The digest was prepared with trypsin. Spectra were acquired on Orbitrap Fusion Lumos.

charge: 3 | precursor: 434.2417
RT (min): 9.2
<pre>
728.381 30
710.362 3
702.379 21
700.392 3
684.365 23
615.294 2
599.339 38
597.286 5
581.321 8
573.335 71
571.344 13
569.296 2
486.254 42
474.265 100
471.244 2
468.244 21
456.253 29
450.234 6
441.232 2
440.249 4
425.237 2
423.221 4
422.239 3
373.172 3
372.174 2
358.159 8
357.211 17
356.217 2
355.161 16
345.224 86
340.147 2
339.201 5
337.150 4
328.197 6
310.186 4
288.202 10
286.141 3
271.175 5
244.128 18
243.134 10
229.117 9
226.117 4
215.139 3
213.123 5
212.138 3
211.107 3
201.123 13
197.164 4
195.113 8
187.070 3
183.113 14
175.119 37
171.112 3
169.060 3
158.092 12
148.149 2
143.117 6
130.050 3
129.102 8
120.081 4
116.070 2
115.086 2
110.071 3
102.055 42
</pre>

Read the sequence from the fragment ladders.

Charge 3+ and m/z 434.2417 put the neutral mass of the precursor at 1299.703 Da.

y ions read from the C-terminal end; the starting point is water plus a proton (19.018):
y1 175.119: +156.101 = R
y2 288.202: +113.083 = L/I
y3 345.224: +57.022 = G
y4 474.265: +129.041 = E
y5 573.335: +99.070 = V
y6 702.379: +129.044 = E
Remaining mass between the last y ion and MH+: 598.33 = a gap that this step does not resolve

b ladder (N-terminus first), start = proton (1.007):
b2 244.128: +243.121 = a gap consistent with D + K, or G + W, or R + S
b3 357.211: +113.083 = L/I
b4 486.254: +129.043 = E
b5 599.339: +113.085 = L/I
b6 728.381: +129.042 = E

Result: [243.121 Da]LELEVEGLR, incomplete where a mass is shown. Read L as L or I.

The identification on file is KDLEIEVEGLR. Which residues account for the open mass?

- KD: calculated 243.122, observed 243.121
The whole peptide comes to 1299.703 Da, against 1299.703 measured.

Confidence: 99%
Peaks accounted for: y1 at 175.119; y2 at 288.202; y3 at 345.224; y4 at 474.265; y5 at 573.335; y6 at 702.379; b2 at 244.128; b3 at 357.211; b4 at 486.254; b5 at 599.339; b6 at 728.381; y1-NH3 at 158.092; y2-NH3 at 271.175; y3-NH3 at 328.197; y4-H2O at 456.253; y6-H2O at 684.365; b2-H2O at 226.117; b3-H2O at 339.201; b4-H2O at 468.244; a5 at 571.344; internal GL-CO at 143.117; internal EG-H2O at 169.060; internal GL at 171.112; internal EG at 187.070; internal DL-CO at 201.123; internal LE-CO at 215.139; internal DL at 229.117; internal LE at 243.134; internal VEG at 286.141; internal DLE-H2O at 340.147; internal LEI at 356.217; internal DLE at 358.159; internal EIE at 372.174; internal DLEI at 471.244; imm E at 102.055